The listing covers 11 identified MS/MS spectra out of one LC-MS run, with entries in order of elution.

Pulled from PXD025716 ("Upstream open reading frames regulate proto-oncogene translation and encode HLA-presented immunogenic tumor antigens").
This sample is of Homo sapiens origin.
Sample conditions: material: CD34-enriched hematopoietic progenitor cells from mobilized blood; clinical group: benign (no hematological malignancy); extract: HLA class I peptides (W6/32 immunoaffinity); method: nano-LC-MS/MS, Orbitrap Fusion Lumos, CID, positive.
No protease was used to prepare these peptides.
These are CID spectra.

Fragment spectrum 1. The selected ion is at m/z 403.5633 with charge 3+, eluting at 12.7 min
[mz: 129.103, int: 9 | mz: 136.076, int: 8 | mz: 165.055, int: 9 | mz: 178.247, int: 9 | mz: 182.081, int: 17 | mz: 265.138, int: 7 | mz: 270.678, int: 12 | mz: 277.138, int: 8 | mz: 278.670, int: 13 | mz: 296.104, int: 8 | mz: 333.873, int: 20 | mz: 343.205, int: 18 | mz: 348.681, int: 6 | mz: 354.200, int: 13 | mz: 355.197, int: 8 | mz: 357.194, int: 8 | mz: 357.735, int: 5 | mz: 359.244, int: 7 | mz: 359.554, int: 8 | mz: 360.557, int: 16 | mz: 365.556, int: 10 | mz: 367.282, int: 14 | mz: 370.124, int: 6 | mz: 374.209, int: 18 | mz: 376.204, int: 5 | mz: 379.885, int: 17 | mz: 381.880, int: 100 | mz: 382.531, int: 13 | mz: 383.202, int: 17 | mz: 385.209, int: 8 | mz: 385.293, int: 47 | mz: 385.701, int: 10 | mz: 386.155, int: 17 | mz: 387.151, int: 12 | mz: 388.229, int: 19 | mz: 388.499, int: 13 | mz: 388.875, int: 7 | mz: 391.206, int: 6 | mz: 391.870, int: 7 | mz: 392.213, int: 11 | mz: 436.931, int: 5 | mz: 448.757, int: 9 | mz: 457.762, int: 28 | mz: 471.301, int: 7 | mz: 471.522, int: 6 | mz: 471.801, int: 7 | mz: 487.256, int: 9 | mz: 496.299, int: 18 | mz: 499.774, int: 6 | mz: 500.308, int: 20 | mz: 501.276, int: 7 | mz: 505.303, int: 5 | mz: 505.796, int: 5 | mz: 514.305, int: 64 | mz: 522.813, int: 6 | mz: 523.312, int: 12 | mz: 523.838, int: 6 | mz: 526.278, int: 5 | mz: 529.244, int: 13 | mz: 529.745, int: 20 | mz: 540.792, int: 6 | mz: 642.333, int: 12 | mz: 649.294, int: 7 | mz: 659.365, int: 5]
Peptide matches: {"KRHQYHIRA": "90%"}
Share of listed intensity explained: 9% | Protein's organism: Homo sapiens
Peak assignments:
Y immonium	136.08
b5-NH3(2+)	348.68
b5(2+)	357.19
y3	359.24
y6-NH3(2+)	385.70
y4	496.30
y8(2+)	540.79
y5-NH3	642.33
y5	659.37

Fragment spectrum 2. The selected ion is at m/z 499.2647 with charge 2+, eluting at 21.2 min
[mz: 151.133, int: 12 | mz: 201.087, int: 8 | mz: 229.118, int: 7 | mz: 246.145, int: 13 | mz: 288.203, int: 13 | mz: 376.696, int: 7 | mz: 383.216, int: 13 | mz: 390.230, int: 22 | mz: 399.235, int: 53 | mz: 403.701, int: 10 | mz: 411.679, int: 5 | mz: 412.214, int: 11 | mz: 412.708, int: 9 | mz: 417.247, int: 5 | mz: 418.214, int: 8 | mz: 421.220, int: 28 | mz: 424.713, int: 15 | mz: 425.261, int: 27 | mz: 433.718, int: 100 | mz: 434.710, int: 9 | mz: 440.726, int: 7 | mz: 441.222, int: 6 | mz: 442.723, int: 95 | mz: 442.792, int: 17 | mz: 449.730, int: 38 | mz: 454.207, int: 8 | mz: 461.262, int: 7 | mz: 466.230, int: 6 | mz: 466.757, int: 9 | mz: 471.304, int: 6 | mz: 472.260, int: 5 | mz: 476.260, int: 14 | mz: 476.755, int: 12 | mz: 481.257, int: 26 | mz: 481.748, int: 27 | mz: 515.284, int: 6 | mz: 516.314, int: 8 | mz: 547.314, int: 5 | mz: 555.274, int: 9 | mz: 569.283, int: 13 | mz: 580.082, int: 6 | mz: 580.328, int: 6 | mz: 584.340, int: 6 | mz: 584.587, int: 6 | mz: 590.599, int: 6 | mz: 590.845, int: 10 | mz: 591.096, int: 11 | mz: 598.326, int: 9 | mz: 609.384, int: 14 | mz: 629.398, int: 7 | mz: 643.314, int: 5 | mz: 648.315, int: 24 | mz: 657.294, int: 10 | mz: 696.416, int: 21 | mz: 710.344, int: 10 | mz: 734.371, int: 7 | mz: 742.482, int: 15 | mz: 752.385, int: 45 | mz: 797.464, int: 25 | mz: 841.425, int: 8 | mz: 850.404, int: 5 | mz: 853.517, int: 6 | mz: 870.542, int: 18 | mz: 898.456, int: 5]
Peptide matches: {"VGSGKWHNI": "98%"}
Share of listed intensity explained: 31% | Protein's organism: Homo sapiens
Peak assignments:
y2-NH3	229.12
y2	246.15
b7(2+)	376.70
y7-NH3(2+)	412.71
y7(2+)	421.22
b8-H2O(2+)	424.71
b8(2+)	433.72
y8-H2O(2+)	440.73
y8-NH3(2+)	441.22
y8(2+)	449.73
y4	569.28
b7-H2O	734.37
b7	752.39
y7	841.43
y8	898.46
Probable second peptide in the scan: AETSLAHRL (2+), giving b2 201.09, y2 288.20, y3 425.26, y5 609.38, y6 696.42, b7 710.34, y7 797.46

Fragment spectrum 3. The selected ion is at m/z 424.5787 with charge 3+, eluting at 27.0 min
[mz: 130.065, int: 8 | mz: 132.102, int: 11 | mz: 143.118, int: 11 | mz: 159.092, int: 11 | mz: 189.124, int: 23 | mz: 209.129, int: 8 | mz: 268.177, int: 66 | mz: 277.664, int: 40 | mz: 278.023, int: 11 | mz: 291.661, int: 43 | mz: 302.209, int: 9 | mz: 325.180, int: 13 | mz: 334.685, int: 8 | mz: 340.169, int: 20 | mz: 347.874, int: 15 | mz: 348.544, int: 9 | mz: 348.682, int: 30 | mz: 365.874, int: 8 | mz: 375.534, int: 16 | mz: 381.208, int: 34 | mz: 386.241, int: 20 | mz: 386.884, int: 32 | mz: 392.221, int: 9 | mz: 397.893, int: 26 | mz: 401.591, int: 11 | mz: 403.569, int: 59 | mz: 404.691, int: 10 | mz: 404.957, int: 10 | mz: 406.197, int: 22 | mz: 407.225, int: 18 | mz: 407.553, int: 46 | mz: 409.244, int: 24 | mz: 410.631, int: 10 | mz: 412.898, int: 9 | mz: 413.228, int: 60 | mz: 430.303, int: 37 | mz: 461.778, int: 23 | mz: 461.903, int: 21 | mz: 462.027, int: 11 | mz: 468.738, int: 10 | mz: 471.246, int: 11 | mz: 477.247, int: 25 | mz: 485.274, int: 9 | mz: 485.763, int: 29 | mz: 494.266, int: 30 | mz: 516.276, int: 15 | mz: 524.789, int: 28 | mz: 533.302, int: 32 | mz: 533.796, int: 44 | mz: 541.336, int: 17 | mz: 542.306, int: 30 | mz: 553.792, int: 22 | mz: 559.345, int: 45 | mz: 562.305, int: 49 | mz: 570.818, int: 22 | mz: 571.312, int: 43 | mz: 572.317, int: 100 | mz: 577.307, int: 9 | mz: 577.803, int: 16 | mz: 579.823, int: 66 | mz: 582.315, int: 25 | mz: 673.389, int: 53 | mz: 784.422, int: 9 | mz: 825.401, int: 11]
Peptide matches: {"KRWQNEKLGL": "99%"}
Share of listed intensity explained: 49% | Protein's organism: Homo sapiens
Peak assignments:
y1	132.10
W immonium	159.09
y2	189.12
b2-NH3	268.18
b4-NH3(2+)	291.66
y3	302.21
b5-NH3(2+)	348.68
y7-H2O(2+)	392.22
y4	430.30
int(RWQ)	471.25
b7-NH3(2+)	477.25
int(NEKL)	485.27
b7(2+)	485.76
y8(2+)	494.27
b8-H2O(2+)	533.30
b8-NH3(2+)	533.80
y5-H2O	541.34
b8(2+)	542.31
y5	559.35
b9-NH3(2+)	562.31
b9(2+)	570.82
y9(2+)	572.32
b4-NH3	582.32
y6	673.39
y7-NH3	784.42
b6-NH3	825.40

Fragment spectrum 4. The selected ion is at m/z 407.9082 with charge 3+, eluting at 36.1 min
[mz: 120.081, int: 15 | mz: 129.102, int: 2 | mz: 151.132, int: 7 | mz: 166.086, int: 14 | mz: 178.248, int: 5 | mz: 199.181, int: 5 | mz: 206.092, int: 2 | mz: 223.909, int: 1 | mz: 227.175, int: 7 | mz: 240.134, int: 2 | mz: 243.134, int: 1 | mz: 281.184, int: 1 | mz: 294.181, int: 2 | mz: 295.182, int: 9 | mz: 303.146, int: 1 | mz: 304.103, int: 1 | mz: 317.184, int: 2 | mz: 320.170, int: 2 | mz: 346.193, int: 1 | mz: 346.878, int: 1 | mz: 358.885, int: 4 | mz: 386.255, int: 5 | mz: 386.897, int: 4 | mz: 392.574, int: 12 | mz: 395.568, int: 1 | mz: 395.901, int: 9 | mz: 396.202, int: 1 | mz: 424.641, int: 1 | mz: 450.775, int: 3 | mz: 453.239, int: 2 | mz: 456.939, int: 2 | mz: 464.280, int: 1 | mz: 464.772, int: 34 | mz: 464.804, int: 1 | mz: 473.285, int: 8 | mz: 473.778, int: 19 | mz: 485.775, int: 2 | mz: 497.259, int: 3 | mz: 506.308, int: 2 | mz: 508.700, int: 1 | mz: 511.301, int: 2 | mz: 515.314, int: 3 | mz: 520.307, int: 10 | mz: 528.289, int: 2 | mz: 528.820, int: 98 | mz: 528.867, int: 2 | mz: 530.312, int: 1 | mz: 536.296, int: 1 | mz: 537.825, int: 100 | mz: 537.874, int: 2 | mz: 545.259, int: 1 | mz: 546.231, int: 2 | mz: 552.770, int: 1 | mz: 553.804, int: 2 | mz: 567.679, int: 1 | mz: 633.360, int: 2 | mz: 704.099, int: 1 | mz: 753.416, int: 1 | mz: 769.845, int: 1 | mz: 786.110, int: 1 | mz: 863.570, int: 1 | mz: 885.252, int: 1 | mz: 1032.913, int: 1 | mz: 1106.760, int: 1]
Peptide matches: {"YRLRPLEKF": "99%"}
Share of listed intensity explained: 44% | Protein's organism: Homo sapiens
Peak assignments:
F immonium	120.08
y1	166.09
int(LE)	243.13
y2	294.18
b4(2+)	295.18
b2-NH3	303.15
y5(2+)	317.18
b2	320.17
b7(2+)	464.77
b8-NH3(2+)	520.31
b8(2+)	528.82
y5	633.36

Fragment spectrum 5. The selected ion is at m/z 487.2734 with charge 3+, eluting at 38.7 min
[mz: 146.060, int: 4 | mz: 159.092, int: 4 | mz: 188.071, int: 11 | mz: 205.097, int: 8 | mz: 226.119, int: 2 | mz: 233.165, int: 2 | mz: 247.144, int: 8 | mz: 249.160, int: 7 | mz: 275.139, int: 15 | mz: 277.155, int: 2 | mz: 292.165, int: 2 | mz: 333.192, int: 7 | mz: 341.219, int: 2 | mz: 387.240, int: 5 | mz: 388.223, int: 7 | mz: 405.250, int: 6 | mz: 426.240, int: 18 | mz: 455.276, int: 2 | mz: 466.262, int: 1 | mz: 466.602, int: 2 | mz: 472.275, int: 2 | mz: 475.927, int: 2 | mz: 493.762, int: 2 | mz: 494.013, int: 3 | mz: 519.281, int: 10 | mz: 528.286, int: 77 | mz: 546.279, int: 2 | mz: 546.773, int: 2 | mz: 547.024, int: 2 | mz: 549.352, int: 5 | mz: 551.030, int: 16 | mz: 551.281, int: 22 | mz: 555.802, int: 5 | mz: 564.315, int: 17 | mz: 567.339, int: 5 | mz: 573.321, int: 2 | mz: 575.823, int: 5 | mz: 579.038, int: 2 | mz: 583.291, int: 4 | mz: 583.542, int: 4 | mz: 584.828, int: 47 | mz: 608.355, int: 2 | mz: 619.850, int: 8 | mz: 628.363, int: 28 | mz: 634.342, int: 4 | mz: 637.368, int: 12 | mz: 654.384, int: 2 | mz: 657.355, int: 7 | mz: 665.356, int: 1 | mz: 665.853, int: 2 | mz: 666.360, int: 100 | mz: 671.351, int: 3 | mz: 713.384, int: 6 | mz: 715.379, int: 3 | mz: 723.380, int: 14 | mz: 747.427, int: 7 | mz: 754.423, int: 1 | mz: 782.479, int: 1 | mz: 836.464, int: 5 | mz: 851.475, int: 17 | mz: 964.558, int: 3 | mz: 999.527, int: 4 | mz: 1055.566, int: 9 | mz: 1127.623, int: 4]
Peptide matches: {"KYIPSRGPLDKW": "99%"}
Share of listed intensity explained: 65% | Protein's organism: Homo sapiens
Peak assignments:
W immonium	159.09
y1	205.10
int(YI-CO)	249.16
b2-NH3	275.14
int(YI)	277.16
b2	292.17
y2	333.19
b3-H2O	387.24
b3-NH3	388.22
b3	405.25
y9-H2O(2+)	519.28
y9(2+)	528.29
b10-NH3(2+)	555.80
b10(2+)	564.32
y10-H2O(2+)	575.82
y10(2+)	584.83
int(PSRGPL)	608.36
b11-NH3(2+)	619.85
b11(2+)	628.36
y11-H2O(2+)	657.36
y11(2+)	666.36
y6	715.38
y9	1055.57
b10	1127.62

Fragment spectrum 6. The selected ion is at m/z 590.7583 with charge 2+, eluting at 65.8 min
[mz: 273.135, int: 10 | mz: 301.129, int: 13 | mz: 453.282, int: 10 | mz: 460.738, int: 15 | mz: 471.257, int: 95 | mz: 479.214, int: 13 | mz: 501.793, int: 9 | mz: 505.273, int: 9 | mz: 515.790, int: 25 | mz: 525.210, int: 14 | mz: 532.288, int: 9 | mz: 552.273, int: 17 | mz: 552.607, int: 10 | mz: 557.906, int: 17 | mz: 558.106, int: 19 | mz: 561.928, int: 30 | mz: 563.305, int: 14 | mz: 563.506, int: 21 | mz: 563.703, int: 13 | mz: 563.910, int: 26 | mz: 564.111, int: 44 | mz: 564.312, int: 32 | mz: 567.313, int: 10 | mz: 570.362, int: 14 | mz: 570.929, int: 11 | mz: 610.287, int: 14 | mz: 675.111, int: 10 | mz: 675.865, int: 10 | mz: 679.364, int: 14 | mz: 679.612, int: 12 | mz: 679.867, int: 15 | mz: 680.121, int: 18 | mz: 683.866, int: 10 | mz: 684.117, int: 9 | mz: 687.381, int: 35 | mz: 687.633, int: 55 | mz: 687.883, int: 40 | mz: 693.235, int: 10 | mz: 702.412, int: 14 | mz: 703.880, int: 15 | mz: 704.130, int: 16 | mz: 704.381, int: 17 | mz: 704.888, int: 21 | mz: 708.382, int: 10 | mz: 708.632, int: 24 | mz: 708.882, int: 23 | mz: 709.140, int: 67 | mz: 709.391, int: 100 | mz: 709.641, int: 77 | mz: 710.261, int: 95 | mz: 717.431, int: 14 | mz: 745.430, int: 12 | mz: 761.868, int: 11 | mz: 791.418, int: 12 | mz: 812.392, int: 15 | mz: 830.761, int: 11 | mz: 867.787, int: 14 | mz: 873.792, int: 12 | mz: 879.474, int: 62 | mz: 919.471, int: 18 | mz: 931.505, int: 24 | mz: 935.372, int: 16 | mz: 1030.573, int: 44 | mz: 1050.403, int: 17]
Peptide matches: {"WYMDNPQNL": "90%"}
Share of listed intensity explained: 14%
Peak assignments:
y4	471.26
b5-NH3	693.24
b5	710.26
b7	935.37

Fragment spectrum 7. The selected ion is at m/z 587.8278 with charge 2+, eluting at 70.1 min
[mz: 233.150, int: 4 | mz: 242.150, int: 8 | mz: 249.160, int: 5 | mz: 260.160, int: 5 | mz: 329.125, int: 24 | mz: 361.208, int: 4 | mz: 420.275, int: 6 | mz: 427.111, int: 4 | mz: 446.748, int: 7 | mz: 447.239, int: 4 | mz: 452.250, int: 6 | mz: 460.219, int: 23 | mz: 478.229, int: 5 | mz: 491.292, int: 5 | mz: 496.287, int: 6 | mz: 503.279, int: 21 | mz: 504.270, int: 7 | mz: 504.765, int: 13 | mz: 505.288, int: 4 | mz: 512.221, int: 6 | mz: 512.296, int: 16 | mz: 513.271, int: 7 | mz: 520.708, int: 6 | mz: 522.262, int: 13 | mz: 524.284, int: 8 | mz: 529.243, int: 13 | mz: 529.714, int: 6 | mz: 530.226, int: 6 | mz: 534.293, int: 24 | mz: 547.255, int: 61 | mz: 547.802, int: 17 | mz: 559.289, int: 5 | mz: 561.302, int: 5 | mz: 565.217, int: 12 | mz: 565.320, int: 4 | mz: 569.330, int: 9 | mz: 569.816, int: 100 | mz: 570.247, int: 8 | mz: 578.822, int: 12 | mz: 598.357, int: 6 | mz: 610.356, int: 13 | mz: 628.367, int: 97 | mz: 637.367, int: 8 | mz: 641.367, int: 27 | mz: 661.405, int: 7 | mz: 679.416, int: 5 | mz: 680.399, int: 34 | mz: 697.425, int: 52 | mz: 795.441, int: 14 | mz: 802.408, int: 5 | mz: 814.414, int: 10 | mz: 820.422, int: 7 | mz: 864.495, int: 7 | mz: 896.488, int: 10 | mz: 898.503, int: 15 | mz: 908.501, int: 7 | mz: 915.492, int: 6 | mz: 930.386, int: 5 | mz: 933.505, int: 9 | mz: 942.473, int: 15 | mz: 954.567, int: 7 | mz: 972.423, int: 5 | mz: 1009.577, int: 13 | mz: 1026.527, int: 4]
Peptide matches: {"LYNKYITLF": "90%"}
Share of listed intensity explained: 9% | Protein's organism: Homo sapiens
Peak assignments:
a2	249.16
b8-H2O(2+)	496.29
b8(2+)	505.29
precursor-H2O(2+)	578.82
b6	795.44
b7	896.49
y7	898.50
b8	1009.58

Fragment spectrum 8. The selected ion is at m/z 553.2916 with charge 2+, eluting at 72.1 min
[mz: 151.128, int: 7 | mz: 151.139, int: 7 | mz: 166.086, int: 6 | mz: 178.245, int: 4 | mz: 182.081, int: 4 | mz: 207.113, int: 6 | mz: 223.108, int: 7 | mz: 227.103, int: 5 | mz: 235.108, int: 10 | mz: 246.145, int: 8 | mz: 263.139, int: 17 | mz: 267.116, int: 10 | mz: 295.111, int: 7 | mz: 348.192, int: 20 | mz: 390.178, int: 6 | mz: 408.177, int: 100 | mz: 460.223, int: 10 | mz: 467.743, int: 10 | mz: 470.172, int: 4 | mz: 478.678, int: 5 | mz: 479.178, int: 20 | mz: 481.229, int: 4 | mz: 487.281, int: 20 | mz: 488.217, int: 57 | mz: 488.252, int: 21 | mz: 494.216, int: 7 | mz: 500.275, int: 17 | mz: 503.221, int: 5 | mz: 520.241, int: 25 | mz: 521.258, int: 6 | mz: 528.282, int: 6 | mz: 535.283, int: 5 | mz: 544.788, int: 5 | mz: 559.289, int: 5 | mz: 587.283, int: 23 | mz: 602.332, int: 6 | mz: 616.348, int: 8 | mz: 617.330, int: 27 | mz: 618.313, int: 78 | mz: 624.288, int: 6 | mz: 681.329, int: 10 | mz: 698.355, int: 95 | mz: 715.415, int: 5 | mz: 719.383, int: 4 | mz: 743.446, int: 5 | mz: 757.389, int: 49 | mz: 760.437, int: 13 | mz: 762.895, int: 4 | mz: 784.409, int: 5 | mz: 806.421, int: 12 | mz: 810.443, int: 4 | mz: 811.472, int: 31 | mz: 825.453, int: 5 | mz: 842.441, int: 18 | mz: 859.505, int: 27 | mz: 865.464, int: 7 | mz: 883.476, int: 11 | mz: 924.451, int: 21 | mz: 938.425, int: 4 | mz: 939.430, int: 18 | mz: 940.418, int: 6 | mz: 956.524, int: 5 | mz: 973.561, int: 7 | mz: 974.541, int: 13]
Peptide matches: {"MYTKLFVGF": "90%"}
Share of listed intensity explained: 10% | Protein's organism: Homo sapiens
Peak assignments:
y1	166.09
y2	223.11
a2	267.12
b2	295.11
b6	784.41
y7	811.47
b7-H2O	865.46
b7	883.48
y8-H2O	956.52
y8	974.54

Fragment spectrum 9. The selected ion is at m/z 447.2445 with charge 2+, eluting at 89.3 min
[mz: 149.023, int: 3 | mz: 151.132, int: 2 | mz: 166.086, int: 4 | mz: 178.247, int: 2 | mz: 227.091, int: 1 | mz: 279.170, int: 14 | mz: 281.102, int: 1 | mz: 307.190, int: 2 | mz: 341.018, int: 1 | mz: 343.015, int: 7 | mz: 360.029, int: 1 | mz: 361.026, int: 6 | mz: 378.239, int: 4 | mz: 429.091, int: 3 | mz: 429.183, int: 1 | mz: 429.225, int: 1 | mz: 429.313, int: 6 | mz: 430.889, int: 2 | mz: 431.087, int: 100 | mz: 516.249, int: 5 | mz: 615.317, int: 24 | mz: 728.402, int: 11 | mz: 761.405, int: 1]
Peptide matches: {"AEIMAVLF": "90%"}
Share of listed intensity explained: 31% | Protein's organism: Homo sapiens
Peak assignments:
y1	166.09
y2	279.17
y3	378.24
b5	516.25
b6	615.32
b7	728.40

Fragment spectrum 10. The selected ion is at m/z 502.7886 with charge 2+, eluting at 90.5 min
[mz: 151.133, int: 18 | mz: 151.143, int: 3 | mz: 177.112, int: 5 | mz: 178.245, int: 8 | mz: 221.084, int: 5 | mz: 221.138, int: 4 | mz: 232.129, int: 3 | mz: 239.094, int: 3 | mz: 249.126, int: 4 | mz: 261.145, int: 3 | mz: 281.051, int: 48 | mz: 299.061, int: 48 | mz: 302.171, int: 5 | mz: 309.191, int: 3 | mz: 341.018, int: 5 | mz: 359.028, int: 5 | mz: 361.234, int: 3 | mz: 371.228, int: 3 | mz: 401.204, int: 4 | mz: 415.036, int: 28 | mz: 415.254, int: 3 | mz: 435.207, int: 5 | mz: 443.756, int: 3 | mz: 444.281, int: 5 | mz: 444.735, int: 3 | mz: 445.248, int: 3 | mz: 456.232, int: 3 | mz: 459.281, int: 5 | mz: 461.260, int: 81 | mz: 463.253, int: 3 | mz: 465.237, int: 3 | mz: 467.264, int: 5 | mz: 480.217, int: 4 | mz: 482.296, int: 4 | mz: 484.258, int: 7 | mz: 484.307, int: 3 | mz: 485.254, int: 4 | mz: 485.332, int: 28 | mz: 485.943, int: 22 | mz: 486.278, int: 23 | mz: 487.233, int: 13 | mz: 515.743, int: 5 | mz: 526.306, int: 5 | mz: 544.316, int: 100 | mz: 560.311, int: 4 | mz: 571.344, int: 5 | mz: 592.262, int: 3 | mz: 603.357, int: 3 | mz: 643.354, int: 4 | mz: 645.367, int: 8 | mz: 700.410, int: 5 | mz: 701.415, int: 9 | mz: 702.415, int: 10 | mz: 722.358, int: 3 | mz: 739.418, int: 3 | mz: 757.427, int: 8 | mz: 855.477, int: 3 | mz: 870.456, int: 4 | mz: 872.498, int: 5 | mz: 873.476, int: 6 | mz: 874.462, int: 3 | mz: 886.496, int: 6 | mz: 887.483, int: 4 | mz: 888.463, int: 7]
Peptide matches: {"SLMLVTVEL": "98%"}
Share of listed intensity explained: 32% | Protein's organism: Homo sapiens
Peak assignments:
y2	261.15
b4	445.25
y4	461.26
b5-H2O	526.31
b5	544.32
b6	645.37
b8	873.48

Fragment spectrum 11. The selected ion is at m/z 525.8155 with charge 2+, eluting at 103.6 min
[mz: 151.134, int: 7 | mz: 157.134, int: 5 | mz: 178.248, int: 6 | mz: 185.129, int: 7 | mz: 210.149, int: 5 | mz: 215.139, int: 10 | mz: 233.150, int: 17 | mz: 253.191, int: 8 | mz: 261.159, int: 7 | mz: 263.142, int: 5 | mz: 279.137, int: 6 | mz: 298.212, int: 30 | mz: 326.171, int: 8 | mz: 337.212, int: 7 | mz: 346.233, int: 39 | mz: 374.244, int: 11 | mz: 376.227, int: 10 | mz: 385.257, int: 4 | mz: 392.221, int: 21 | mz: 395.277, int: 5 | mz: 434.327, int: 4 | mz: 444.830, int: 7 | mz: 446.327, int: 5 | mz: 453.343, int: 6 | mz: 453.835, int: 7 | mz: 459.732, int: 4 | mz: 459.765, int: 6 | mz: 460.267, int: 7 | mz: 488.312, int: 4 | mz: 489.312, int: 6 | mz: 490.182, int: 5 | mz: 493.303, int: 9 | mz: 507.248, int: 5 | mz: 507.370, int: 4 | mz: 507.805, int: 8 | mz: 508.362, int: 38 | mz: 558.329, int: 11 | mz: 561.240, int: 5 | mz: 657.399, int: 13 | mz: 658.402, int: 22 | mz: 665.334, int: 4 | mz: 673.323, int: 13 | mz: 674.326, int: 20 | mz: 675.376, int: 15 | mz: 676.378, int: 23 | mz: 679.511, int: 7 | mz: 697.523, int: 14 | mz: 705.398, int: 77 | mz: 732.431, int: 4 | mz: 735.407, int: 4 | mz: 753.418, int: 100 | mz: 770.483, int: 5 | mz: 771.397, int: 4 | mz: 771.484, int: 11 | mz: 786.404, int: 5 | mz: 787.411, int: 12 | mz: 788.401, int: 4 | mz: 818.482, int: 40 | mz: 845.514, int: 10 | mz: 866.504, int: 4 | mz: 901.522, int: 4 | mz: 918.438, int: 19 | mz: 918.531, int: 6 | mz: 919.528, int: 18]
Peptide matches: {"AIIPYFITL": "98%"}
Share of listed intensity explained: 46%
Peak assignments:
a2	157.13
b2	185.13
y2-H2O	215.14
y2	233.15
b3	298.21
y3	346.23
y4	493.30
b5	558.33
b6	705.40
y6-H2O	735.41
y6	753.42
b7	818.48
y7	866.50
b8-H2O	901.52
b8	919.53
Probable second peptide in the scan: FLLPSVIM[Oxidation]I (2+), giving b2 261.16, y2 279.14, b3 374.24, y3 392.22, b6 657.40, y6 675.38, b7 770.48